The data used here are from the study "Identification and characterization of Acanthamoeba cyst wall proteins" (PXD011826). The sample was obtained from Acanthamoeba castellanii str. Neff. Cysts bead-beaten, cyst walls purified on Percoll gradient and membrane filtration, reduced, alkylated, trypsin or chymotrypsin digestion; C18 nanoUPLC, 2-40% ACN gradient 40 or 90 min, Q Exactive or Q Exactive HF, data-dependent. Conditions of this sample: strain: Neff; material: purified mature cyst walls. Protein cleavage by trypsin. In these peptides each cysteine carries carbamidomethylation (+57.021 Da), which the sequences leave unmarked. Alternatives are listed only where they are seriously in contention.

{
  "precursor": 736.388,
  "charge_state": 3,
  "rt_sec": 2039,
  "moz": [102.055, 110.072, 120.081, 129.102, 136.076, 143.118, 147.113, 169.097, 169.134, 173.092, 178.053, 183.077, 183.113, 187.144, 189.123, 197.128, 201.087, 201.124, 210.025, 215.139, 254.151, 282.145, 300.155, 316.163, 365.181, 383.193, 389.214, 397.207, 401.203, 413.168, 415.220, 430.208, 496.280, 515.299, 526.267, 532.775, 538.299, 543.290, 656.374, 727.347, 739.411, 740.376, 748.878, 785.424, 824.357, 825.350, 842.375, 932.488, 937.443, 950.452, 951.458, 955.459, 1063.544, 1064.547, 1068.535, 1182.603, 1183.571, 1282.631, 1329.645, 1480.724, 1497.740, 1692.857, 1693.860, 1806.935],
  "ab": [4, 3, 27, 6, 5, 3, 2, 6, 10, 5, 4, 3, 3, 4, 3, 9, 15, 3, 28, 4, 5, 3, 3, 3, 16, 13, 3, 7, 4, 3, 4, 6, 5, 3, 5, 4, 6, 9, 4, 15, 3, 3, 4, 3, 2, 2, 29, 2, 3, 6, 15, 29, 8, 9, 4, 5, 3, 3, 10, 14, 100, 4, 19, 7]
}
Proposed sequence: EAVTLPVPAFNIIN(+0.98)GGSHAGNK 99%
Mods: deamidation on N14
Molecular formula: C98H155N27O31
Calculated monoisotopic mass: 2206.1382 Da
Fragment assignments: 102.06: a1 | 110.07: immonium H | 120.08: immonium F | 129.10: y1-18 | 147.11: y1 | 169.10: int. PA | 169.13: int. PV-28 | 173.09: a2 | 183.08: b2-18 | 183.11: int. VT-18 | 187.14: int. TL-28 | 197.13: int. PV | 201.09: b2 | 201.12: int. VT | 215.14: int. TL | 282.15: b3-18 | 300.16: b3 | 316.16: int. PAF | 383.19: b4-18 | 389.21: y4 | 401.20: b4 | 430.21: int. PAFN | 496.28: b5-18 | 526.27: y5 | 543.29: int. PAFNI | 656.37: int. PAFNII | 727.35: y8 | 740.38: y15-18^2 | 824.36: y9-18 | 825.35: y9-17 | 842.38: y9 | 937.44: y10-18 | 955.46: y10 | 1068.54: y11 | 1329.65: y13 | 1480.72: y15-17 | 1497.74: y15 | 1693.86: y17 | 1806.94: y18